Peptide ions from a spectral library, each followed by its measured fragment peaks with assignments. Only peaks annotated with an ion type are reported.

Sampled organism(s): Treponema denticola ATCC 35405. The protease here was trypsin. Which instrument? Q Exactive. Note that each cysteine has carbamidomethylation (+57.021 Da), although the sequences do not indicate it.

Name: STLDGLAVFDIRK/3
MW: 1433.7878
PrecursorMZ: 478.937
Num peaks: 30
120.081 100 imm(F)
129.102 40 y1-18
130.086 11 y1-17
143.118 28 int. GL-28
147.113 17 y1
157.133 4 int. LA-28
161.092 36 a2
171.076 11 b2-18
171.113 19 int. GL
185.129 4 int. LA
187.144 19 int. TL-28
189.087 24 b2
197.128 13 int. TL-18
201.124 18 int. LD-28
215.137 4 int. TL
229.117 24 int. LD
242.150 13 int. GLA
284.161 4 b3-18
286.140 69 int. LDG
286.187 6 y2-17
303.214 8 y2
339.700 8 y5^2
357.178 16 int. DGLA
416.298 98 y3
531.325 19 y4
678.393 45 y5
777.462 42 y6
848.498 50 y7
1018.608 8 y9
1133.631 8 y10
Certainty: confident, 99%

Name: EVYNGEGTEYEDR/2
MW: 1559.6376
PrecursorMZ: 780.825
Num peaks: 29
136.076 100 imm(Y)
158.093 4 y1-17
172.072 5 int. NG
175.119 38 y1
201.123 55 a2
211.107 7 b2-18
229.118 21 b2
245.077 9 int. ED
273.120 4 y2-17
278.114 14 int. YN
290.146 17 y2
301.115 4 int. NGE
335.137 6 int. YNG
374.172 4 b3-18
545.239 6 b5-18
565.225 3 y4-17
582.252 20 y4
693.290 4 y5-18
711.297 8 y5
812.342 7 y6
851.353 5 y7-18
869.363 53 y7
998.402 12 y8
1037.418 4 y9-18
1055.428 32 y9
1152.443 9 y10-17
1169.470 26 y10
1315.504 7 y11-17
1332.538 19 y11
Certainty: confident, 99%